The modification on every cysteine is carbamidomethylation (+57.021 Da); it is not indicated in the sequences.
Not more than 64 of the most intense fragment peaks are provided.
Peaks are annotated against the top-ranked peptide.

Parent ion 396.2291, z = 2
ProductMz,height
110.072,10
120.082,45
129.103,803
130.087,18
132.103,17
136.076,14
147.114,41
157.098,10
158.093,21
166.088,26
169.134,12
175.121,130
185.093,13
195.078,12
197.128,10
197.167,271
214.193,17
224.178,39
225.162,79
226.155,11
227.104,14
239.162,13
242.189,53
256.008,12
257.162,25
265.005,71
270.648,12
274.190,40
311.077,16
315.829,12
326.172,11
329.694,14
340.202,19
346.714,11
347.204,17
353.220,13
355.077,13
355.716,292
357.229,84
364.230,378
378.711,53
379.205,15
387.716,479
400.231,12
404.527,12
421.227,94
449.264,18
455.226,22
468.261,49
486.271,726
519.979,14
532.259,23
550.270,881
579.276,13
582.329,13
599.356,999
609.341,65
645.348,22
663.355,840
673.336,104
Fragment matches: 175.12 y1+ +R; 274.19 y2+ +V; 421.23 y3+ +M(+15.99); 550.27 y4+ +E; 663.36 y5+ +I; 242.19 b2+ +KI; 158.09 y1-NH3+; 257.16 y2-NH3+; 357.23 y3-CH4SO+; 486.27 y4-CH4SO+; 532.26 y4-H2O+; 599.36 y5-CH4SO+; 645.35 y5-H2O+; 224.18 b2-H2O+; 225.16 b2-NH3+; 353.22 b3-H2O+; 214.19 a2+; 364.23 prec-CH4SO++; 387.72 prec-NH3++
Proposed sequence: KIEM(+15.99)VR
Posterior probability: 0.99
Modified residues: oxidation on M4 | Calculated monoisotopic mass: 790.4371 Da | Precursor error: +8.2 ppm | Intensity explained: 69%

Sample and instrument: Sample organism: Homo sapiens. Protease for the digest: trypsin. The spectra were recorded with HCD fragmentation.